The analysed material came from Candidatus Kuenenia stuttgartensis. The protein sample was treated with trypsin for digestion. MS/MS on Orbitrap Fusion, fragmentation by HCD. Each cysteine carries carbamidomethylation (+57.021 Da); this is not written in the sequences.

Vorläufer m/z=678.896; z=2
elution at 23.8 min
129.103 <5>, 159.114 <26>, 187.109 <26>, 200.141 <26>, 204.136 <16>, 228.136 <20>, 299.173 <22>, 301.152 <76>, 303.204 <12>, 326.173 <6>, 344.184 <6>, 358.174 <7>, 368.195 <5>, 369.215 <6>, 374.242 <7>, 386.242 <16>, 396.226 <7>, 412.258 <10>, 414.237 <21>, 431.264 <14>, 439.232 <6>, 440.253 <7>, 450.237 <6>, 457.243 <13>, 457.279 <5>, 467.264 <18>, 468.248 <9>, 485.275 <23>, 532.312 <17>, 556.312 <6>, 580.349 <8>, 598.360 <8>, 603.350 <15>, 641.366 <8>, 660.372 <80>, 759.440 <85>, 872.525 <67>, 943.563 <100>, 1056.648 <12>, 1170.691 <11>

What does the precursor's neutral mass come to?
The value is 1355.777 Da, the product of (m/z − 1.00728) and 2.

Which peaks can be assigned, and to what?
204.136: y2 +GK; 303.204: y3 +V; 374.242: y4 +A; 431.264: y5 +G; 532.312: y6 +T; 603.350: y7 +A; 660.372: y8 +G; 759.440: y9 +V; 872.525: y10 +I; 943.563: y11 +A; 1056.648: y12 +I; 1170.691: y13 +N; 187.109: b2 +SV; 301.152: b3 +N; 414.237: b4 +I; 485.275: b5 +A; 598.360: b6 +I; 129.103: y1-H2O; 396.226: b4-H2O; 467.264: b5-H2O; 468.248: b5-NH3; 580.349: b6-H2O; 159.114: a2; 386.242: a4; 457.279: a5; 200.141: int. NI-CO; 228.136: int. NI; 299.173: int. NIA; 412.258: int. NIAI

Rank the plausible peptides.
1) SVNIAIVGATGAVGK, probability 0.99